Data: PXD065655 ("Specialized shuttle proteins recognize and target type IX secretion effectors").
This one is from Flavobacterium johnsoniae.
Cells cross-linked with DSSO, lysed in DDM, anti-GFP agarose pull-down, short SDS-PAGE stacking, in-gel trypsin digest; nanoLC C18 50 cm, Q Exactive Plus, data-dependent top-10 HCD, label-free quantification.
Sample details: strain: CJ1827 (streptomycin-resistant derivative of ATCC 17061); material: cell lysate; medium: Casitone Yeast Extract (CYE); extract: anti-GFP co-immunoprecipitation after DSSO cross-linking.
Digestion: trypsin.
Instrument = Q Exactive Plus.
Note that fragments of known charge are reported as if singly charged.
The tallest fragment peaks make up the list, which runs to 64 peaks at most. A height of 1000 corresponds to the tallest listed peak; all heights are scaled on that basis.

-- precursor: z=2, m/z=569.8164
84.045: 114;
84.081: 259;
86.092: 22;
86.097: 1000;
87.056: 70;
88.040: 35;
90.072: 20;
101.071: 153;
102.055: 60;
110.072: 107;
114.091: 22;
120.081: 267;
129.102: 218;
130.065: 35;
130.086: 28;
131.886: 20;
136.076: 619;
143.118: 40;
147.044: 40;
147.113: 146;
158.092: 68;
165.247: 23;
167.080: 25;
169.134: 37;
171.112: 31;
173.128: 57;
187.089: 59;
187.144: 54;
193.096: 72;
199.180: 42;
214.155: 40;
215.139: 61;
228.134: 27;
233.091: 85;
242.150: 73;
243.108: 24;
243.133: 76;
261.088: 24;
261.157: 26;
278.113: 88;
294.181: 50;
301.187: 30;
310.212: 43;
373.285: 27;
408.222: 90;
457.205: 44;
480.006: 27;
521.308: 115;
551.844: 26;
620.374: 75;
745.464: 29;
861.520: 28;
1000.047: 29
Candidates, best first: {"YNQLVLNFK": "99%"}
Molecular formula: C54H83N13O14; Calculated mass: 1137.6182 Da; Share of listed intensity explained: 72%; Backbone bonds with an ion: 6 of 8; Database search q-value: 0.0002; Protein match: Alpha-glucosidase (SAMN05444388_102537, A0A1M5JID4); Location: 102-110; Organism: Flavobacterium johnsoniae; Precursor neutral mass: 1137.618 Da
Peaks accounted for:
ion	m/z
y1	147.11
y2	294.18
y3	408.22
y4	521.31
y4^2+	261.16
y5	620.37
y7	861.52
b2	278.11
y1-H2O	129.10
y1-NH3	130.09
b2-NH3	261.09
internal QL-CO	214.16
internal LN	228.13
internal QL	242.15
internal NQ	243.11
Imm-Q-NH3	84.05
Imm-K-NH3	84.08
Imm-L/I	86.10
Imm-N	87.06
Imm-Q	101.07
Imm-F	120.08
Imm-Y	136.08